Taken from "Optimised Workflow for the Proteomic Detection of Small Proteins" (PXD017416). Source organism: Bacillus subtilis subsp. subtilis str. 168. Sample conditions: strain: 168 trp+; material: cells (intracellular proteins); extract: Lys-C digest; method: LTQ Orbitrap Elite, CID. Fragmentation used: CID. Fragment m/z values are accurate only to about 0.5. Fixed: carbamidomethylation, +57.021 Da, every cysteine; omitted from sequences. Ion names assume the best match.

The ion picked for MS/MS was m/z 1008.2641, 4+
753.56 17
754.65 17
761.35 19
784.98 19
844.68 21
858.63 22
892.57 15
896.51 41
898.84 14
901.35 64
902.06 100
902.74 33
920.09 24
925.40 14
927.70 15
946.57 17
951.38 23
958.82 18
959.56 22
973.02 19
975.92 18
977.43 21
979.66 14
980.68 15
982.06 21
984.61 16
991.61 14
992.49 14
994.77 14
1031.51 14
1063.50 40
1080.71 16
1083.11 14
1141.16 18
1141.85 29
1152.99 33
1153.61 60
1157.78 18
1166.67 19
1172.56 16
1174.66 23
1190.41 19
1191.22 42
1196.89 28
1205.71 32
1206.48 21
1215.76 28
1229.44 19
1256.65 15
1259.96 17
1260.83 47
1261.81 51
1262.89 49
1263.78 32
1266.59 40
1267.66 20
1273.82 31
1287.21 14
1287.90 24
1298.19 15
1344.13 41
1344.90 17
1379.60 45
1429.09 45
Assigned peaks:
y8: 844.68
y9: 959.56
y11: 1174.66
y12: 1273.82
b11: 896.51
b23(2+): 1141.16
b24(2+): 1205.71
b25(2+): 1287.21
b26(2+): 1344.13
b27(2+): 1379.60
b28(2+): 1429.09
y12-NH3: 1256.65
Candidate peptides:
#1 VIGVGGGGNNAVNRM[Oxidation]IENEVQGVEYIAVNTDAQALNLSK: strong
PTMs: oxidation on M15
Molecular formula: C170H281N51O60S
Precursor error: +1.2 ppm
Intensity explained: 21%
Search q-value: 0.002
Protein match: Cell division protein FtsZ (ftsZ, P17865)
Position in protein: 16-54